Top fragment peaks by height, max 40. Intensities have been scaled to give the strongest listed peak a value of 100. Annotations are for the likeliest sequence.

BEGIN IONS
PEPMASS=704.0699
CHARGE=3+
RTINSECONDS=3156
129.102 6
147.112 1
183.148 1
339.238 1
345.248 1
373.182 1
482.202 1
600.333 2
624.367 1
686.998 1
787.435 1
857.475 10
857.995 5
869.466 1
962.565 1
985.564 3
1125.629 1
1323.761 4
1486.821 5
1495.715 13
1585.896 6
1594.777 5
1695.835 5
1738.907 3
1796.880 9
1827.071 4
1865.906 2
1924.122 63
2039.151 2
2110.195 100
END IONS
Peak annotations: 147.112 [y1], 600.333 [y5], 857.475 [y8], 985.564 [y9], 1323.761 [y12], 1486.821 [y13], 1585.896 [y14], 1827.071 [y16], 1924.122 [y17], 962.565 [y17^2], 2039.151 [y18], 624.367 [b6], 787.435 [b7], 1125.629 [b10], 129.102 [y1-H2O], 2110.195 [prec], 339.238 [PLK internal]
Peptide call: ADPLKVYPQLKGSLPENLK, secure
Formula: C97H160N24O28 | Precursor error: +2.1 ppm | Intensity explained: 81% | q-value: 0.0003

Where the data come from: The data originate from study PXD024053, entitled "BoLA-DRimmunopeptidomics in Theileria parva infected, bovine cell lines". This one is from Bos taurus. The peptides were not produced by a protease digestion step.